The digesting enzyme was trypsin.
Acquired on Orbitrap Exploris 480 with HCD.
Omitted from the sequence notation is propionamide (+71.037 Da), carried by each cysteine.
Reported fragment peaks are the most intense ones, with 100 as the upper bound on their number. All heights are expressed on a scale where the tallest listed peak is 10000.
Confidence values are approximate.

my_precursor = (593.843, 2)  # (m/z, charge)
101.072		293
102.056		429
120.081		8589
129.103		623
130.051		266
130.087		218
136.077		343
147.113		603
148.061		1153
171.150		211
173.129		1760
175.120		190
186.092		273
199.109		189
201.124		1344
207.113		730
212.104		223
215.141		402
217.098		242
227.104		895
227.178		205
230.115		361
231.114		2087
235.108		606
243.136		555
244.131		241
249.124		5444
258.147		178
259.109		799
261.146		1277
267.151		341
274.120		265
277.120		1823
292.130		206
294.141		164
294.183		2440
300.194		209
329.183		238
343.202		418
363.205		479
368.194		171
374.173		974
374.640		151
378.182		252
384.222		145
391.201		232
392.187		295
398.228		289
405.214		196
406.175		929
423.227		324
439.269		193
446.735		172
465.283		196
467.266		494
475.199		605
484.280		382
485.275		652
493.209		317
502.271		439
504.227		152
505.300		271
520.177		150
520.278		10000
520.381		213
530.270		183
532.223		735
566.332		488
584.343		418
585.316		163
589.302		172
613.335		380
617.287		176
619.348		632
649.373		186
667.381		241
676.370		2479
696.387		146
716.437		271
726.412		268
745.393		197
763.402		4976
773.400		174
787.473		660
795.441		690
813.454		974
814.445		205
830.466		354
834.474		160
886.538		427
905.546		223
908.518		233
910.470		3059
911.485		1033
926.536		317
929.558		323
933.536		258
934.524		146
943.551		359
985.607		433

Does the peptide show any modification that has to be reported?
None.

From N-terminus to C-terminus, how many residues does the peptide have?
12 amino acid residues.

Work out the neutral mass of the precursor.
1185.671 Da; that is (m/z − 1.00728) times 2.

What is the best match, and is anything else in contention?
TVGAGVVTQIIE
P(correct): 0.99

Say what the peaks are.
a2 173.13, b2 201.12, y2 261.15, y1 148.06, b9 813.45, b9-H2O 795.44, b6 485.28, y2-H2O 243.14, b6-H2O 467.27, b7-H2O 566.33, E immonium 102.06, b7 584.34, y4-H2O 484.28, b10 926.54, Q immonium 101.07, y1-H2O 130.05, b8-H2O 667.38, b4 329.18, b10-H2O 908.52, b3 258.15, b5-H2O 368.19

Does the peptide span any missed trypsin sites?
No missed cleavages.

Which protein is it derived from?
Elongation factor Tu (tuf, A0A1M6M036, Desulfofundulus thermosubterraneus), residues 389 to 400.

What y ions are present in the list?
y1 and y2.

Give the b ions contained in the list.
b2, b3, b4, b6, b7, b9 and b10.